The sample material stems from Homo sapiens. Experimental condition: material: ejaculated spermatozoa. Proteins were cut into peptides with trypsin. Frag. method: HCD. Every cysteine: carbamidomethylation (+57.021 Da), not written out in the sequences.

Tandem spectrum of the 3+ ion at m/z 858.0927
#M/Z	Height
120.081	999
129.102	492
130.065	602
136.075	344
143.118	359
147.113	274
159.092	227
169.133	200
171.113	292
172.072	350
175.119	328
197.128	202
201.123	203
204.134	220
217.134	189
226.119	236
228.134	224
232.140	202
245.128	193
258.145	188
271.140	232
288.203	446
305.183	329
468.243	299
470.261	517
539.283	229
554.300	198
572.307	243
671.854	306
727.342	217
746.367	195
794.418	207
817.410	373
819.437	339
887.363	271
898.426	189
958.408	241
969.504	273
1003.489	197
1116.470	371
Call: LPFVDVATGSLGQGLGTACGMAYTGK picked at isotope +1 (confidence 0.90)
Elemental formula: C112H179N29O36S2
Theoretical neutral mass: 2570.2509 Da
Cleavages seen: 10 of 25
Organism: Homo sapiens
Labelled peaks:
120.081  F immonium
129.102  y1-H2O
136.075  Y immonium
147.113  y1
204.134  y2
228.134  GLG internal
258.145  GSL internal
305.183  y3
468.243  y4
539.283  y5
554.300  b5-H2O
572.307  b5
727.342  y7
887.363  y8
958.408  y9
969.504  b10-H2O
1116.470  y11